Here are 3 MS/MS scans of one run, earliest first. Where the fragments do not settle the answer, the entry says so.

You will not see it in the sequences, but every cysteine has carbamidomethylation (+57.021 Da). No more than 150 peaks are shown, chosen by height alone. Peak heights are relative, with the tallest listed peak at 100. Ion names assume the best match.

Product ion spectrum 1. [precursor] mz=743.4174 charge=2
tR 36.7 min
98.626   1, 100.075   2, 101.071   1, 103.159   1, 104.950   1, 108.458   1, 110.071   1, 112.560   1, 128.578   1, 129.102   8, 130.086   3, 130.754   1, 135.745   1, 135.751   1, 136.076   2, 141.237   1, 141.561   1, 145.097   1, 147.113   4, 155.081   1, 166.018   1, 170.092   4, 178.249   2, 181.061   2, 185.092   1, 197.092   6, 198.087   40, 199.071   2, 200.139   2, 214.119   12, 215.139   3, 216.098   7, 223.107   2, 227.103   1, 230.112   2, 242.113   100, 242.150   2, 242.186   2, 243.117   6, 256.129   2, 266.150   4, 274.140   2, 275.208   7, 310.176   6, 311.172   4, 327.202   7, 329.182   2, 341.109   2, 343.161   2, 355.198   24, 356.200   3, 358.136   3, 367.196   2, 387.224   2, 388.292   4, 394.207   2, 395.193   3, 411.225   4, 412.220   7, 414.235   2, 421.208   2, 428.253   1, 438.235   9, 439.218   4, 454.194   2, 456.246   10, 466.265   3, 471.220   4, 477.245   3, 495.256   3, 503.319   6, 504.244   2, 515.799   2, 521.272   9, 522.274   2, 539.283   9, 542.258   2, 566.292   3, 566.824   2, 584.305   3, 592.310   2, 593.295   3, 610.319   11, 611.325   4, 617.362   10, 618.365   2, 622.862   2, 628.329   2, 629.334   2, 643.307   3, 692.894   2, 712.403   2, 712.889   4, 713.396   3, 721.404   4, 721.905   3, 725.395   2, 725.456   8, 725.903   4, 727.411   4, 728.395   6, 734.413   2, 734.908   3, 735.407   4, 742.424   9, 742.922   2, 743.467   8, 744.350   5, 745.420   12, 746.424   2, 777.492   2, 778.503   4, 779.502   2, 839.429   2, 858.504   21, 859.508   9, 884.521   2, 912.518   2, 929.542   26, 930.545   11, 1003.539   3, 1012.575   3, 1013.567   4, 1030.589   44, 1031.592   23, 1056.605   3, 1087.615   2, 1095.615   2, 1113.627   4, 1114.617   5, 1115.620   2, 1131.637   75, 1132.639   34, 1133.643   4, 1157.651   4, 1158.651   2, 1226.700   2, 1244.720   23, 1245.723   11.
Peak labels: y1 at 147.113, y2 at 275.208, y3 at 388.292, y4 at 503.319, y5 at 617.362, y6 at 745.420, y7 at 858.504, y8 at 929.542, y9 at 1030.589, y9++ at 515.799, y10 at 1131.637, y11 at 1244.720, y11++ at 622.862, b2 at 242.113, b3 at 355.198, b4 at 456.246, b6 at 628.329, y1-H2O at 129.102, y1-NH3 at 130.086, y6-H2O at 727.411, y6-NH3 at 728.395, y8-NH3 at 912.518, y9-H2O at 1012.575, y9-NH3 at 1013.567, y10-H2O at 1113.627, y10-NH3 at 1114.617, y11-H2O at 1226.700, b4-H2O at 438.235, b4-NH3 at 439.218, b5-H2O at 539.283, b6-H2O at 610.319, a1 at 100.075, a2 at 214.119, a3 at 327.202, a4 at 428.253, precursor-H2O++ at 734.413, precursor-NH3++ at 734.908, int(IT) at 215.139, int(LQ) at 242.150, int(LK) at 242.186, int(TTA-H2O) at 256.129, int(TTA) at 274.140, int(NIT-H2O) at 311.172, int(NIT) at 329.182, int(NDL) at 343.161, int(QND) at 358.136, int(ITTA) at 387.224, int(TALQ) at 414.235, int(LQND) at 471.220, imm(Q) at 101.071, b2 isotope at 243.117, b3 isotope at 356.200, b6-H2O isotope at 611.325, y5 isotope at 618.365, precursor-NH3++ isotope at 735.407, y6 isotope at 746.424, y7 isotope at 859.508, y8 isotope at 930.545, y9 isotope at 1031.592, y10-NH3 isotope at 1115.620, y10 isotope at 1132.639, y10 2nd isotope at 1133.643, y11 isotope at 1245.723
Proposed sequence: [Delta:H(2)C(2)]-TNITTALQNDLKK, 0.60; or something unlisted, 0.40

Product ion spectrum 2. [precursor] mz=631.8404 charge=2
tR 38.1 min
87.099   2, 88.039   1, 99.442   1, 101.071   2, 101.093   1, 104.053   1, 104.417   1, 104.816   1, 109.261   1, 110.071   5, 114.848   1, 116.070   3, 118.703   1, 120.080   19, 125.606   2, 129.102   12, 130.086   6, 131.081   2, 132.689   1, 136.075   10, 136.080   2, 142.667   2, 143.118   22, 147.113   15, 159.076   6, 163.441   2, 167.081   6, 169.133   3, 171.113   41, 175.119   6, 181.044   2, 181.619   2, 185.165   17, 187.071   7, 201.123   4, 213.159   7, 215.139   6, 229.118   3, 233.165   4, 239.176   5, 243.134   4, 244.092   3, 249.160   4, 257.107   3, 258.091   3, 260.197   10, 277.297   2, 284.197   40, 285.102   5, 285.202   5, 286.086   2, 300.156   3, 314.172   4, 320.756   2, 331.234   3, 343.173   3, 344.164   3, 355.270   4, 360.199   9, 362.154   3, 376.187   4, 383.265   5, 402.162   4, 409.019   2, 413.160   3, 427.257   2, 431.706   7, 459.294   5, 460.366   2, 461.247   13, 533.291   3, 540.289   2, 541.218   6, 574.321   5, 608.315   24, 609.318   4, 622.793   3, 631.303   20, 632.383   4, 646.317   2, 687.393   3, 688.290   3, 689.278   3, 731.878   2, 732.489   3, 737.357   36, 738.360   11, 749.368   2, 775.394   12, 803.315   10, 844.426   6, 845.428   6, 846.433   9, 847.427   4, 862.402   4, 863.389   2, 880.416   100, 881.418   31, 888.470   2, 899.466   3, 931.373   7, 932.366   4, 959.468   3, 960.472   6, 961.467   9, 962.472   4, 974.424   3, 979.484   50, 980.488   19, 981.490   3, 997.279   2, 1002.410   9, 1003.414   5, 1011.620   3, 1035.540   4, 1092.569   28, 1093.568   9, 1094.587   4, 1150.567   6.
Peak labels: y1 at 175.119, y3 at 360.199, y4 at 461.247, y5 at 608.315, y6 at 737.357, y7 at 880.416, y8 at 979.484, y9 at 1092.569, b2 at 171.113, b3 at 284.197, b4 at 383.265, y3-NH3 at 343.173, y7-H2O at 862.402, y7-NH3 at 863.389, y7-H2O++ at 431.706, y8-H2O at 961.467, a2 at 143.118, a4 at 355.270, int(TG-CO) at 131.081, int(TG) at 159.076, int(VL-CO) at 185.165, int(VL) at 213.159, int(VE[Methyl]-CO) at 215.139, int(VE[Methyl]) at 243.134, imm(Q) at 101.071, imm(F) at 120.080, b3 isotope at 285.202, y5 isotope at 609.318, y6 isotope at 738.360, y7 isotope at 881.418, y8-H2O isotope at 962.472, y8 isotope at 980.488, y8 2nd isotope at 981.490, y9 isotope at 1093.568
Proposed sequence: AVLVE[Methyl]EFTGQR, 0.90

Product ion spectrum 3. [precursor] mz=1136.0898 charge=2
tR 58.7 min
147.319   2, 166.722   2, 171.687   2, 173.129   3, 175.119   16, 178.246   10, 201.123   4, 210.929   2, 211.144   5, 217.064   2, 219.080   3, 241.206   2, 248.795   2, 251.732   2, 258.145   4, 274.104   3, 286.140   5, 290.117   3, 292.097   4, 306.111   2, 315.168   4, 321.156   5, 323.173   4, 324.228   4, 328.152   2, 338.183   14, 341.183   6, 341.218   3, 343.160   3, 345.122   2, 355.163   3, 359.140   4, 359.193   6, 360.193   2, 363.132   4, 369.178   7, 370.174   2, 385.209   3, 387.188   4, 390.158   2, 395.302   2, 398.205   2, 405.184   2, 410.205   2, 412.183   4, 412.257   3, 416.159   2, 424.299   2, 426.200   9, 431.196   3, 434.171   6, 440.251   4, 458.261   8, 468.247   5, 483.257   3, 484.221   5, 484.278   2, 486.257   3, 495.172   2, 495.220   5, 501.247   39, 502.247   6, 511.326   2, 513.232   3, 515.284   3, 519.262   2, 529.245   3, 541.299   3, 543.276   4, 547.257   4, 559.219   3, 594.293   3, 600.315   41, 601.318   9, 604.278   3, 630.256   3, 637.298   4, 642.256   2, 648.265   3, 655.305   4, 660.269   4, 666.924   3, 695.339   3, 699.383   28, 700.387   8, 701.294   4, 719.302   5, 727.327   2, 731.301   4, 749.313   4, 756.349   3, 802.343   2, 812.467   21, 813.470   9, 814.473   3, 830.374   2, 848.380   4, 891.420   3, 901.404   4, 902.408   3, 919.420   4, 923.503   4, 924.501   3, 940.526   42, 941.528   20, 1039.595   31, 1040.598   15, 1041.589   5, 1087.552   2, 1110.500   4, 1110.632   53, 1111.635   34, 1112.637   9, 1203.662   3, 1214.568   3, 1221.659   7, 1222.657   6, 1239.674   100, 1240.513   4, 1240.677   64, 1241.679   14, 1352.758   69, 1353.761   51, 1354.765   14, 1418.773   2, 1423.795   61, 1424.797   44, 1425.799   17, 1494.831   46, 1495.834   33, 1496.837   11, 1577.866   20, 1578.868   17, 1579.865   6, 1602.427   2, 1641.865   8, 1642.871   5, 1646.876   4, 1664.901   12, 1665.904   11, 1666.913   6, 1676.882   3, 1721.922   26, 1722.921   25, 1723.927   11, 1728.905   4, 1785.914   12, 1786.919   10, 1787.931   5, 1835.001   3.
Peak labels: y1 at 175.119, y2 at 338.183, y3 at 501.247, y4 at 600.315, y5 at 699.383, y6 at 812.467, y7 at 940.526, y8 at 1039.595, y9 at 1110.632, y10 at 1239.674, y11 at 1352.758, y12 at 1423.795, y13 at 1494.831, y14 at 1641.865, y15 at 1728.905, y16 at 1785.914, b2 at 201.123, b5 at 486.257, b6 at 543.276, b9 at 848.380, b10 at 919.420, y2-NH3 at 321.156, y3-NH3 at 484.221, y7-NH3 at 923.503, y10-H2O at 1221.659, y14-CH4SO at 1577.866, y15-CH4SO at 1664.901, y16-CH4SO at 1721.922, y17-CH4SO at 1835.001, b4-H2O at 355.163, b5-H2O at 468.247, b9-H2O at 830.374, b10-H2O at 901.404, b13-H2O at 1214.568, a2 at 173.129, a5 at 458.261, a6 at 515.284, a10 at 891.420, int(M[Oxidation]A) at 219.080, int(LGS) at 258.145, int(TN[Deamidated]G) at 274.104, int(N[Deamidated]GL) at 286.140, int(M[Oxidation]AA) at 290.117, int(GSM[Oxidation]) at 292.097, int(SM[Oxidation]A) at 306.111, int(GLGS) at 315.168, int(VQL) at 341.218, int(N[Deamidated]GLG) at 343.160, int(GSM[Oxidation]A) at 363.132, int(AAIE) at 385.209, int(TN[Deamidated]GL) at 387.188, int(LGSM[Oxidation]) at 405.184, int(AVQL) at 412.257, int(VYY) at 426.200, y3 isotope at 502.247, y4 isotope at 601.318, y5 isotope at 700.387, y6 isotope at 813.470, y6 2nd isotope at 814.473, b10-H2O isotope at 902.408, y7-NH3 isotope at 924.501, y7 isotope at 941.528, y8 isotope at 1040.598, y9 isotope at 1111.635, y9 2nd isotope at 1112.637, y10-H2O isotope at 1222.657, y10 isotope at 1240.677, y10 2nd isotope at 1241.679, y11 isotope at 1353.761, y11 2nd isotope at 1354.765, y12 isotope at 1424.797, y12 2nd isotope at 1425.799, y13 isotope at 1495.834, y13 2nd isotope at 1496.837, y14-CH4SO isotope at 1578.868, y14-CH4SO 2nd isotope at 1579.865, y14 isotope at 1642.871, y15-CH4SO isotope at 1665.904, y15-CH4SO 2nd isotope at 1666.913, y16-CH4SO isotope at 1722.921, y16-CH4SO 2nd isotope at 1723.927, y16 isotope at 1786.919, y16 2nd isotope at 1787.931
Proposed sequence: VTN[Deamidated]GLGSM[Oxidation]AAIEAVQLVVYYR, 0.80; or something unlisted, 0.20

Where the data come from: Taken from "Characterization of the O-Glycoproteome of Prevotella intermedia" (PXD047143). The sample originates from Prevotella intermedia ATCC 25611 = DSM 20706. Prevotella intermedia was fractionated into membrane, soluble, detergent-extracted inner membrane and outer membrane vesicle samples to characterise its O-glycoproteome. Some membrane and vesicle samples were partially deglycosylated with trifluoromethanesulfonic acid. Proteins were separated by SDS-PAGE into 12 gel segments, digested and analysed by LC-MS/MS. Cells lysed and fractionated; SDS-PAGE into 12 gel segments, in-gel trypsin digestion; Dionex UHPLC with Orbitrap Fusion Lumos, FAIMS, HCD/CID/ETD/EThcD. Sample conditions: strain: ATCC 25611. Enzyme used for proteolysis: trypsin. The experiment used Orbitrap Fusion Lumos as its mass spectrometer.